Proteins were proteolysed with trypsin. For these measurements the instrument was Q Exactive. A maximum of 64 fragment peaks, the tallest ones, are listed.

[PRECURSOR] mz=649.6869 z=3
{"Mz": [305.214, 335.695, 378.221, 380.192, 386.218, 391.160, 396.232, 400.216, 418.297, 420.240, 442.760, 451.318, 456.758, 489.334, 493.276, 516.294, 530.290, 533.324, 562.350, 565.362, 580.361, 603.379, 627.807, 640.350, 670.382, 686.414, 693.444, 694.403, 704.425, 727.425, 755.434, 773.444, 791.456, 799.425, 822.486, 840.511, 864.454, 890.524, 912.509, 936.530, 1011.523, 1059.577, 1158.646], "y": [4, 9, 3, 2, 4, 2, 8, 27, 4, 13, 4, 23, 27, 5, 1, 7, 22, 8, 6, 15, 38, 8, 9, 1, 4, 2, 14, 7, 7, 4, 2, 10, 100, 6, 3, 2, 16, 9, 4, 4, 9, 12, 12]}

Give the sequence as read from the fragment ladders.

The precursor is at m/z 649.6869, its charge is 3+, and its neutral mass is 1946.039 Da.

y series, read from the C-terminus, beginning at water plus a proton (19.018):
y1 451.318: +432.300 = K(+304.21)
y2 580.361: +129.043 = E
y3 693.444: +113.083 = L/I
y4 822.486: +129.042 = E
y5 936.530: +114.044 = N
The whole peptide (MH+) lies 1010.52 above the last y ion, matching a gap that this step does not resolve

b ions, from the N-terminus, starting at a proton (1.007):
b1 418.297: +417.290 = L/I with the terminal +304.21
b2 489.334: +71.037 = A
b3 603.379: +114.045 = N
b4 704.425: +101.046 = T
b5 864.454: +160.029 = C(+57.02)
b6 1011.523: +147.069 = F

The matching peptide is [+304.2071]-LANTC[+57.0215]FNEIEK[+304.2071]; 1946.043 Da is its calculated mass. Note that the steps do not separate L from I.

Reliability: very strong
Assignments: 305.21 cleaved tag, 391.16 int. FNE, 418.30 b_1, 451.32 y_1, 489.33 b_2, 562.35 y_2-H2O, 580.36 y_2, 603.38 b_3, 686.41 b_4-H2O, 693.44 y_3, 704.43 b_4, 822.49 y_4, 864.45 b_5, 936.53 y_5, 1011.52 b_6
Probable co-eluting peptide: [+304.2071]-DIHELFVPENK[+304.2071] [z=3] - 533.32 b_2, 565.36 y_2, 670.38 b_3, 694.40 y_3, 791.46 y_4, 799.43 b_4, 890.52 y_5, 912.51 b_5, 1059.58 b_6, 1158.65 b_7